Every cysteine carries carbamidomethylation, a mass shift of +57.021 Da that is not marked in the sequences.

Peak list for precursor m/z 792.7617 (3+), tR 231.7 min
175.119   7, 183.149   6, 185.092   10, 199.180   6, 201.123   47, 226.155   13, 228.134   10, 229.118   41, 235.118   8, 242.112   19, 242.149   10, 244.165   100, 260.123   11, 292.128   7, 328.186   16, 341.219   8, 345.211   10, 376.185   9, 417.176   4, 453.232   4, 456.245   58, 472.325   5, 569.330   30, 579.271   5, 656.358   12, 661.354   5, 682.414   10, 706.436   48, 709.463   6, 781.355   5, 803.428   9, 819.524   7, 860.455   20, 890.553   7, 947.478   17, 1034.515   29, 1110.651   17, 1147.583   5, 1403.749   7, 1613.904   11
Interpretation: DLVQLLFDTALLSSGFSLPDPK [very strong]
Monoisotopic mass: 2375.2624 Da | Explained intensity: 69% | Bonds covered: 12 of 21 | Neutral mass: 2375.263 Da
Peaks accounted for: 244.165 (y2 +PK); 656.358 (y6); 803.428 (y7 +F); 860.455 (y8 +G); 947.478 (y9 +S); 1034.515 (y10 +S); 1147.583 (y11 +L); 229.118 (b2 +DL); 328.186 (b3 +V); 456.245 (b4 +Q); 569.330 (b5 +L); 682.414 (b6 +L); 226.155 (y2-H2O); 201.123 (a2); 228.134 (internal VQ); 242.149 (internal QL); 292.128 (internal SGF); 341.219 (internal LVQ); 376.185 (internal LFD)
Looks chimeric with: TTGIVLDSGDGVTHTVPIYEGYALPHAILR (4+, m/z 792.17): 175.119 (y1); 260.123 (b3); 472.325 (y4); 706.436 (y6); 819.524 (y7); 890.553 (y8)

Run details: The sample was sourced from Schistosoma mansoni. Experimental condition: material: male head; time: adult, 45 days after mouse infection; sex: male. Digested with trypsin.